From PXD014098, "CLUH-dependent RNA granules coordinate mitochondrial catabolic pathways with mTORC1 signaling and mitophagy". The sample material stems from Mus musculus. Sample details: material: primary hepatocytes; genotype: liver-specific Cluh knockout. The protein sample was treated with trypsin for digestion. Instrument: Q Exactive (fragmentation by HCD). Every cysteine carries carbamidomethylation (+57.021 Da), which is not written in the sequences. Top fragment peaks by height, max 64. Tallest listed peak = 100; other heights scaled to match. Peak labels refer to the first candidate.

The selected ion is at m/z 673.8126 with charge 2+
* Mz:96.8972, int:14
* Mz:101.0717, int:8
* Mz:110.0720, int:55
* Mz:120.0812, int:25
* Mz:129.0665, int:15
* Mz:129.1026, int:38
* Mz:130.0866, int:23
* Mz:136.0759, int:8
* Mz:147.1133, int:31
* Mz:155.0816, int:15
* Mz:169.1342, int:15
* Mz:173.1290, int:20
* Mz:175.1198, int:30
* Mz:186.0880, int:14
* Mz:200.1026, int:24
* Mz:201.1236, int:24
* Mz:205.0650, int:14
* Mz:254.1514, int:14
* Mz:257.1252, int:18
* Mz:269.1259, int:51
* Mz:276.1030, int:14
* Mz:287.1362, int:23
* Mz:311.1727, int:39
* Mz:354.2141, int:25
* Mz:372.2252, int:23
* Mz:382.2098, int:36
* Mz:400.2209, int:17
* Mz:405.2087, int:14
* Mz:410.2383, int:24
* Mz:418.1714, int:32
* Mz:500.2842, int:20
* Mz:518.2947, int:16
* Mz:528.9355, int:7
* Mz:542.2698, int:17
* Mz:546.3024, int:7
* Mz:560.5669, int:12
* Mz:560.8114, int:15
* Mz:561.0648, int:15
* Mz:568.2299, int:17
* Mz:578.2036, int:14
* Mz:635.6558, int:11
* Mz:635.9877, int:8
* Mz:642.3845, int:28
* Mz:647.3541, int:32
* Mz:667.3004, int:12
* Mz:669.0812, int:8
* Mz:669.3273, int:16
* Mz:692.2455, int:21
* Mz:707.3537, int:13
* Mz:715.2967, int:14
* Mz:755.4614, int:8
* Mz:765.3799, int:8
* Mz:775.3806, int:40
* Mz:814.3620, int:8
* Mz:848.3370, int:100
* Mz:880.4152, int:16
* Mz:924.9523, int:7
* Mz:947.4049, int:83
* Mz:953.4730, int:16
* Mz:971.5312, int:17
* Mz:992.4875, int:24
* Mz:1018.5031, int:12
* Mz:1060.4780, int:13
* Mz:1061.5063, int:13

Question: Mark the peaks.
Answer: 418.1714: y3 +HFD | 578.2036: y4 +C | 692.2455: y5 +N | 848.3370: y7 +GV | 947.4049: y8 +V | 1060.4780: y9 +I | 129.0665: b2 +AG | 200.1026: b3 +A | 287.1362: b4 +S | 400.2209: b5 +I | 269.1259: b4-H2O | 382.2098: b5-H2O | 101.0717: a2 | 372.2252: a5 | 110.0720: H immonium | 120.0812: F immonium

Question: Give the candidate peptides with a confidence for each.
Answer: AGASIVGVNCHFD (99%)

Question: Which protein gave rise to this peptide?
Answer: Betaine--homocysteine S-methyltransferase 1 (Bhmt, O35490), residues 208 to 220.